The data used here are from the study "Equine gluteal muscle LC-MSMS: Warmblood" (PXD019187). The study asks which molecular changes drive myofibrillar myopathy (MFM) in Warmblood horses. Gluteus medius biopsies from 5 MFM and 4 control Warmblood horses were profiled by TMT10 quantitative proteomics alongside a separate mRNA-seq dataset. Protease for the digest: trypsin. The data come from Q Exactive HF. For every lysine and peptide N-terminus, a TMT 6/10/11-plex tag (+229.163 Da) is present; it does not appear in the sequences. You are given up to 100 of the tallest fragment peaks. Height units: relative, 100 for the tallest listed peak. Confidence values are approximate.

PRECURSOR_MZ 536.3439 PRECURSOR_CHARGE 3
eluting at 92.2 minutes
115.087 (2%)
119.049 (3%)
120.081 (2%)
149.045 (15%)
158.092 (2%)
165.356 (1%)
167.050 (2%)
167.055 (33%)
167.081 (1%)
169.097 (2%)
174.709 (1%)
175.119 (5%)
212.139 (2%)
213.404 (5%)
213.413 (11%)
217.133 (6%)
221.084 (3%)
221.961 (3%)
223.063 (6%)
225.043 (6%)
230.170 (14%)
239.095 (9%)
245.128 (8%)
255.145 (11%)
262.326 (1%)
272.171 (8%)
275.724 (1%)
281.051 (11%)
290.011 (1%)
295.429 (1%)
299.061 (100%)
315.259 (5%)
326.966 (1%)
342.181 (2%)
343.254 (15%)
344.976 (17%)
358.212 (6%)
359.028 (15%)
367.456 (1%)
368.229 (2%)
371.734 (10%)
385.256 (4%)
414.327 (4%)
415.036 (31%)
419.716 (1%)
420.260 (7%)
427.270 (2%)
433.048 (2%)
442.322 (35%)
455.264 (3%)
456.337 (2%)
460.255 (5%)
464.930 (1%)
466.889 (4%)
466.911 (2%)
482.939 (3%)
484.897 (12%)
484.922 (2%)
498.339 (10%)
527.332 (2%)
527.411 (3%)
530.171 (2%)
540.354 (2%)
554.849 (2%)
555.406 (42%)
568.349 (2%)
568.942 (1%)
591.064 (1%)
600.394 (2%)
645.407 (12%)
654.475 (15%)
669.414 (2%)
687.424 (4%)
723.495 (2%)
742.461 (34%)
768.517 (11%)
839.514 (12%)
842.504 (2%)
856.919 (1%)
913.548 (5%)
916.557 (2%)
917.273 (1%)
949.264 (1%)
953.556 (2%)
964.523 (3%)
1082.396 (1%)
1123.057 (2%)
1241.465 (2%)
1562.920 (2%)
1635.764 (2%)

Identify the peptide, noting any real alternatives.
LVLVNPPFLLPR
Probability: 99%

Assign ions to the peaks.
120.081 imm. F, 158.092 y1-NH3, 175.119 y1, 230.170 cleaved tag, 255.145 y2-NH3, 272.171 y2, 315.259 a1, 342.181 PPF internal, 343.254 b1, 358.212 PFL internal, 368.229 y3-NH3, 371.734 y6^2, 385.256 y3, 414.327 a2, 420.260 y7^2, 442.322 b2, 455.264 PPFL internal, 498.339 y4, 527.411 a3, 555.406 b3, 568.349 PPFLL internal, 645.407 y5, 654.475 b4, 742.461 y6, 768.517 b5, 839.514 y7, 953.556 y8

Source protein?
Cullin associated and neddylation dissociated 2 (putative) (CAND2, A0A3Q2HDN1), residues 963 to 974.